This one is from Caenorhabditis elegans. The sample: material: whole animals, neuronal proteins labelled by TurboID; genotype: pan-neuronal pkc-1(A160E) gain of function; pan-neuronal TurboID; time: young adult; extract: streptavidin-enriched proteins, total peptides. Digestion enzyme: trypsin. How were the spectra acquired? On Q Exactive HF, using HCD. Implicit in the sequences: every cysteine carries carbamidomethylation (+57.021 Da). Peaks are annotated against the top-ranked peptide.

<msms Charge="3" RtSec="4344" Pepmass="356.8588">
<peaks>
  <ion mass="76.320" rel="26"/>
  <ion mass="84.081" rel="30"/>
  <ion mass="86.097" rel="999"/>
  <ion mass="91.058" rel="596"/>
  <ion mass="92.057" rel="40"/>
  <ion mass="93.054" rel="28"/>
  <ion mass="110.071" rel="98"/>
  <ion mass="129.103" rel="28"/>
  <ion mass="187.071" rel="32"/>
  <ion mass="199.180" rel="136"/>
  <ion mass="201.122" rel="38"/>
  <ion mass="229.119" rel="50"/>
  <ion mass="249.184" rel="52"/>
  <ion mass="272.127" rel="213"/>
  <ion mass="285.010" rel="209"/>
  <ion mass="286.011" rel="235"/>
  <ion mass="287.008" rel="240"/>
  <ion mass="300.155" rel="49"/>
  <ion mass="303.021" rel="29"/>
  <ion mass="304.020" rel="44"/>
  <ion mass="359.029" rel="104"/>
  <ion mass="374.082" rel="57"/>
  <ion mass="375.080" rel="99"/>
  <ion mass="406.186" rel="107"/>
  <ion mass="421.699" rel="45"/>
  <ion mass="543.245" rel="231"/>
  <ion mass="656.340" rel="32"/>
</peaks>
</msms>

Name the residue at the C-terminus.
R, that is, arginine.

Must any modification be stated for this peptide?
Modifications to report: none.

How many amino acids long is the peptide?
9 residues in total.

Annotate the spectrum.
406.186 [y3 +ACR], 543.245 [y4 +H], 272.127 [y4^2], 421.699 [y7^2 +DAI], 199.180 [a2], 187.071 [internal-DA], 201.122 [internal-LD-28], 229.119 [internal-LD], 300.155 [internal-LDA], 86.097 [immonium L/I], 110.071 [immonium H]

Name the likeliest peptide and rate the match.
LLDAIHACR, high, 99%